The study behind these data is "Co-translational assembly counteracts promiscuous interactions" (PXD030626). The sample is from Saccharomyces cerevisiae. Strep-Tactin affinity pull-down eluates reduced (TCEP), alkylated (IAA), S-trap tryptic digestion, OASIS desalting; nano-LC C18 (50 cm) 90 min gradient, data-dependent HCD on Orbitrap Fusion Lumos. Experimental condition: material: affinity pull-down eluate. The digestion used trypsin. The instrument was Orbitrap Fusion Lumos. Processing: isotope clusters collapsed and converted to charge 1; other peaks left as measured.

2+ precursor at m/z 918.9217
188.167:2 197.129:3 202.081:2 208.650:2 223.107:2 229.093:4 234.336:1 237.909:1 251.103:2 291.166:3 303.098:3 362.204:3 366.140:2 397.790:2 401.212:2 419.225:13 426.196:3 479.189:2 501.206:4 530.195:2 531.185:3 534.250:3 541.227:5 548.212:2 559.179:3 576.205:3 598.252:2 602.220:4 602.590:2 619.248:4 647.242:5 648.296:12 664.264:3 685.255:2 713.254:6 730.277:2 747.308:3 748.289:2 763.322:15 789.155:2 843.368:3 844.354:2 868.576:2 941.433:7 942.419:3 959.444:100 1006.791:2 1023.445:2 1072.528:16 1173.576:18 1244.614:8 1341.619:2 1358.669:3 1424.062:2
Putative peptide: YSNNNATLPVDNDGAGSK
Match confidence: secure, 99%
Modifications: none; Theoretical neutral mass: 1835.8286 Da; Precursor mass error: +0.1 ppm; Bonds covered: 12 of 17; Protein: Conserved oligomeric Golgi complex subunit 6 (COG6, P53959); Protein positions: 53-70; Species: Saccharomyces cerevisiae; Residues whose order the peaks leave open: Y1-S2, P9-V10, G16-K18
Labelled peaks: 197.129 int(PV); 202.081 int(SN); 223.107 a2; 229.093 int(NN); 251.103 b2; 291.166 y3; 362.204 y4; 401.212 y5-H2O; 419.225 y5; 426.196 int(PVDN); 479.189 b4; 534.250 y6; 541.227 int(PVDND); 576.205 b5-NH3; 598.252 int(PVDNDG); 647.242 b6-NH3; 648.296 y7; 664.264 b6; 747.308 b7-H2O; 748.289 b7-NH3; 763.322 y8; 941.433 y10-H2O; 942.419 y10-NH3; 959.444 y10; 1072.528 y11; 1173.576 y12; 1244.614 y13; 1341.619 y14-NH3